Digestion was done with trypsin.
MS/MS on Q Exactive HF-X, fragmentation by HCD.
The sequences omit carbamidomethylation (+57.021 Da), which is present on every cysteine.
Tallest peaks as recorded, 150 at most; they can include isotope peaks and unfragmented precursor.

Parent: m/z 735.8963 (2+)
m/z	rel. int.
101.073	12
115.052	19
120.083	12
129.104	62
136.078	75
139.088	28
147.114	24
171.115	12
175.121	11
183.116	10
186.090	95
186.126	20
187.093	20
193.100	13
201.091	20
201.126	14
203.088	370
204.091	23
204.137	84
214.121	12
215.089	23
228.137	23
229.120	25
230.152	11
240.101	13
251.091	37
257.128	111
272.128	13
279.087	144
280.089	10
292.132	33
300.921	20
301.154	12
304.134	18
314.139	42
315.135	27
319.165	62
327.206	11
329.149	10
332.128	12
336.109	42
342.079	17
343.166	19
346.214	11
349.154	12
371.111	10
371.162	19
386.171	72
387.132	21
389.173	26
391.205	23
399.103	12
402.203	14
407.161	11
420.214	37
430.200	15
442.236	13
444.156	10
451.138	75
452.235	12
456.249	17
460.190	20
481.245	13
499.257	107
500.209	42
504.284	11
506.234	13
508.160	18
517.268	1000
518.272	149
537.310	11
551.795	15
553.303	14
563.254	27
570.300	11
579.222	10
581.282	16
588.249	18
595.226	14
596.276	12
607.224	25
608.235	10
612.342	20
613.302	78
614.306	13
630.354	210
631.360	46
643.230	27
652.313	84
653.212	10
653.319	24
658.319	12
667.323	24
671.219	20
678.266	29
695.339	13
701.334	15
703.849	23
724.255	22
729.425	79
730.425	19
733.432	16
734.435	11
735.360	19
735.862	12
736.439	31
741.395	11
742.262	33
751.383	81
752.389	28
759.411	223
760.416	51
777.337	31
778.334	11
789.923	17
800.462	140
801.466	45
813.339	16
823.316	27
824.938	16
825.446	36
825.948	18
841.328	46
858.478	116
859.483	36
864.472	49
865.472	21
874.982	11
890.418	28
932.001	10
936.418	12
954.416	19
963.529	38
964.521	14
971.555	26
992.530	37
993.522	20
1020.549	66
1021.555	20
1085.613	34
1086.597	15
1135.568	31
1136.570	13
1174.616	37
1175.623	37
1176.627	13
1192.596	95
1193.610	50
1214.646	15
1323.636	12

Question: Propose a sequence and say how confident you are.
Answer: {"(carb)-AAAENIVPNTTGAAK": "probable, 85%", "other": "unlikely, 15%"}

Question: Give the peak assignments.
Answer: y1 = 147.114, y4 = 346.214, y8 = 759.411, y9 = 858.478, y10 = 971.555, y11 = 1085.613, y12 = 1214.646, b1 = 115.052, b2 = 186.090, b3 = 257.128, b4 = 386.171, b5 = 500.209, b6 = 613.302, y1-H2O = 129.104, y2-NH3 = 201.126, y8-H2O = 741.395, b6-NH3 = 596.276, b7-NH3 = 695.339, b2 iso1 = 187.093, b6 iso1 = 614.306, y8 iso1 = 760.416, y9 iso1 = 859.483

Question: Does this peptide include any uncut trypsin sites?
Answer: The peptide contains none.

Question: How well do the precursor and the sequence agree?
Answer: The m/z should be 735.8810 in theory, so the error is +20.8 ppm.

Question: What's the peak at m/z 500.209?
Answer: At m/z 500.209: b5, corresponding to the first 5 residues (AAAEN), charge 1+.